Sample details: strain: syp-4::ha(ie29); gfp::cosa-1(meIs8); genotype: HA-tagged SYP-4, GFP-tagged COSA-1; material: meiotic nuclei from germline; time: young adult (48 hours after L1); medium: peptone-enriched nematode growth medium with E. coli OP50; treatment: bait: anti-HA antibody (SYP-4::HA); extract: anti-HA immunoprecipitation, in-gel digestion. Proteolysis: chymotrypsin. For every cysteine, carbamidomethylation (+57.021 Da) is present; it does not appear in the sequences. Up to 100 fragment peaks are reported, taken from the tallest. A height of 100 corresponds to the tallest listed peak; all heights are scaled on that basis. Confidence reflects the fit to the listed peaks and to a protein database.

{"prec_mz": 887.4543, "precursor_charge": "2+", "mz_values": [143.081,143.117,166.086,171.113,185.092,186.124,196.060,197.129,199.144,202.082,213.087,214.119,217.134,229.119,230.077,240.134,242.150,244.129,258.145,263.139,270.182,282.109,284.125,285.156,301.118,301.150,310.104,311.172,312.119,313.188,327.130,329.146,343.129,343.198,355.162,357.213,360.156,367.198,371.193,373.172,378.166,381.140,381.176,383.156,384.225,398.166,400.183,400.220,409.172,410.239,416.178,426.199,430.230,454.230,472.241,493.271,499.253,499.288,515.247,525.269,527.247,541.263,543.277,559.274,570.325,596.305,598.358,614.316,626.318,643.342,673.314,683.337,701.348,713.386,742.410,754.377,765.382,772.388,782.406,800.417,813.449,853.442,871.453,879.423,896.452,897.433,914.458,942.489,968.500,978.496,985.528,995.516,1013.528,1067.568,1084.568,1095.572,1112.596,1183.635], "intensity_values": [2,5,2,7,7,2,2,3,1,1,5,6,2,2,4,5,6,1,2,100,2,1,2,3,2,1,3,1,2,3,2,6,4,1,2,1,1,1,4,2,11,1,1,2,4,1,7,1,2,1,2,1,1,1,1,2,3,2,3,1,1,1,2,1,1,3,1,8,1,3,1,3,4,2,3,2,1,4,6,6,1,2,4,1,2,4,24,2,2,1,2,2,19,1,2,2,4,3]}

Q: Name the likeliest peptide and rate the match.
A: AAVEKDSVNVVAVNDPF (confidence 99%)

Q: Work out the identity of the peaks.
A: 143.081 b2, 143.117 internal AV-CO, 166.086 y1, 171.113 internal AV, 185.092 internal DP-CO, 186.124 internal VN-CO, 199.144 internal VV, 202.082 internal ND-CO, 213.087 internal DP, 214.119 internal VN, 229.119 internal VE, 230.077 internal ND, 240.134 internal EK-H2O, 242.150 b3, 244.129 internal KD, 258.145 internal EK, 263.139 y2, 270.182 internal VVA, 285.156 internal AVN, 301.150 internal SVN, 313.188 internal VNV, 327.130 internal NDP, 329.146 internal VND, 343.198 a4, 355.162 internal EKD-H2O, 357.213 internal VEK, 360.156 y3-H2O, 371.193 b4, 373.172 internal EKD, 378.166 y3, 384.225 internal NVVA, 400.183 internal AVND, 400.220 internal SVNV, 416.178 internal DSVN, 426.199 internal VNDP, 430.230 internal KDSV, 472.241 internal VEKD, 499.288 b5, 596.305 b6-H2O, 614.316 b6, 683.337 b7-H2O, 701.348 b7, 782.406 b8-H2O, 800.417 b8, 896.452 b9-H2O, 897.433 b9-NH3, 914.458 b9, 985.528 a10, 995.516 b10-H2O, 1013.528 b10, 1095.572 b11-NH3, 1112.596 b11, 1183.635 b12

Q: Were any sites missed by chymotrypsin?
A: Count: 0.